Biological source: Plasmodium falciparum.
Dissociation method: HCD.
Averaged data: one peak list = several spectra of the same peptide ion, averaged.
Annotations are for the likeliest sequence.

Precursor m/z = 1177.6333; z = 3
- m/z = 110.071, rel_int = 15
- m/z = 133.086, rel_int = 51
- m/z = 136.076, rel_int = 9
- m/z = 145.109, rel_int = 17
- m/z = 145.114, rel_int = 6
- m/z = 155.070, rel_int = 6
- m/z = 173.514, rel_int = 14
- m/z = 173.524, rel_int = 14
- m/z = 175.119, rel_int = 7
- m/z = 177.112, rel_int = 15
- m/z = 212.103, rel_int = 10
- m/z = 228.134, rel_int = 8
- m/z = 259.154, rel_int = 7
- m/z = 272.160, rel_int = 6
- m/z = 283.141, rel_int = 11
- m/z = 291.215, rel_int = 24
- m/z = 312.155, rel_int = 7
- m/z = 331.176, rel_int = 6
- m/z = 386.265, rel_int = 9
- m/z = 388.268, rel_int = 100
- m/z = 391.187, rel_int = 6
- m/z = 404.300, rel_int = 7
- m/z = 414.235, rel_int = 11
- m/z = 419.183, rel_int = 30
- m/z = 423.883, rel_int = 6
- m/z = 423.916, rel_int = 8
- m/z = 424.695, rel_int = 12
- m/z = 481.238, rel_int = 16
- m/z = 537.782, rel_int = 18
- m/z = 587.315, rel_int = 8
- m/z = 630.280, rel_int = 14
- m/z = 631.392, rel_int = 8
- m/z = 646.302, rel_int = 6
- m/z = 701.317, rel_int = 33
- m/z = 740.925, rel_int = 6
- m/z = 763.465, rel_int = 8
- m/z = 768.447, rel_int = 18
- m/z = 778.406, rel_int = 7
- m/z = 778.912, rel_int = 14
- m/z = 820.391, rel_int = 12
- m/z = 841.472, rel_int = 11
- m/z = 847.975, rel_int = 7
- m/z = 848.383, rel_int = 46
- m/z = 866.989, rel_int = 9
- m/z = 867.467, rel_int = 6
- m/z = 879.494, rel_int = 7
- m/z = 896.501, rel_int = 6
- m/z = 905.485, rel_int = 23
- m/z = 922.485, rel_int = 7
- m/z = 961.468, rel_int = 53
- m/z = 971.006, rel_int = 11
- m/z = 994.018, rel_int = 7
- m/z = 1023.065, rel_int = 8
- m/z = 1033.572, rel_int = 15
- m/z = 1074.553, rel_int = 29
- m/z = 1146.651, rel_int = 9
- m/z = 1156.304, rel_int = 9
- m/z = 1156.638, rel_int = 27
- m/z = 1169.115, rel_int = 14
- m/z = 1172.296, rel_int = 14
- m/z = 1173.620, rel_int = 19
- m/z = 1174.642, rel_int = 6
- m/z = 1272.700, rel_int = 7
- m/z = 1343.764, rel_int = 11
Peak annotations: 291.22 y1 +K[iTRAQ4plex], 388.27 y2 +P, 631.39 y5 +SGV, 768.45 y6 +H, 896.50 y7 +Q, 1033.57 y8 +H, 1146.65 y9 +L, 866.99 y14++, 259.15 b1 +[iTRAQ4plex]-N, 419.18 b2 +C[Carbamidomethyl], 630.28 b4 +PN, 701.32 b5 +A, 848.38 b6 +F, 961.47 b7 +I, 1074.55 b8 +I, 1173.62 b9 +V, 1272.70 b10 +V, 879.49 y7-NH3, 391.19 a2, 820.39 a6, 1156.30 precursor-CH4SO+++, 212.10 int PN, 228.13 int VQ, 283.14 int PNA, 312.16 int PVD, 414.24 int VVTN, 110.07 immonium H, 145.11 cleaved tag, 1156.64 precursor-CH4SO+++ iso1, 1174.64 b9 iso1
Peptide candidates: {"[iTRAQ4plex]-NC[Carbamidomethyl]PNAFIIVVTNPVDVM[Oxidation]VQLLHQHSGVPK[iTRAQ4plex]": "99%"}
Calculated mass: 3529.8781 Da
Explained intensity: 60%
Bonds covered: 17 of 28
Order taken from the database: P3-N4, T11-D15, V16-L20, S25-V27